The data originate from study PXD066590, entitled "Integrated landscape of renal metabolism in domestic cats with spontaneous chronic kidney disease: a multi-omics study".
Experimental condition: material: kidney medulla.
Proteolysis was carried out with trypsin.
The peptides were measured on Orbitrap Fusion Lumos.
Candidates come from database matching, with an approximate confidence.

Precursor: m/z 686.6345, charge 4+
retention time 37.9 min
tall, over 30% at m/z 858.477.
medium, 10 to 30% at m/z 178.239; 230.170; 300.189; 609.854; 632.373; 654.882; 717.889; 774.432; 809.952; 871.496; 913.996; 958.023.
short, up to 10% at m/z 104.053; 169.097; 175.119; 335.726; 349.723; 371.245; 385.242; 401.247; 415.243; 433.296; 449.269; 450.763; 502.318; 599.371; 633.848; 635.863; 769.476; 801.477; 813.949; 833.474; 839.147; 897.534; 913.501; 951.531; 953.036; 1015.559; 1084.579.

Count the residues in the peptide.
22 residues in total.

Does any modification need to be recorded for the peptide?
Reportable modification: yes; a TMT 6/10/11-plex tag on K5 and a TMT 6/10/11-plex tag on K15.

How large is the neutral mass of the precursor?
2742.509 Da. Working: subtract the proton mass 1.00728 from the m/z, then multiply by 4.

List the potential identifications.
MPSGK(tmt)VAQPAITDNK(tmt)DGTVTVR
Reliability: 99%

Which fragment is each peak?
y14(2+) = 858.477; y9(2+) = 609.854; internal VTV = 300.189; y11(2+) = 717.889; y6 = 632.373; y15-NH3(2+) = 913.996; y12(2+) = 774.432; y16(2+) = 958.023; cleaved tag = 230.170; y13(2+) = 809.952; y21(3+) = 871.496; y20(3+) = 839.147; internal PSGK(tmt) = 599.371; y15-H2O(2+) = 913.501; b6(2+) = 415.243; internal PA = 169.097; internal SGK(tmt) = 502.318; y1 = 175.119; internal PSGK(tmt)VA = 769.476; b7(2+) = 450.763; Imm-M = 104.053

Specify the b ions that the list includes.
b6 and b7.

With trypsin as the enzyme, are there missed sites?
Cleavage did not occur after K5 and K15; the total is 2.

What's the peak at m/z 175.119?
m/z 175.119 is assigned as y1, that is, the last residue (R), charge 1+.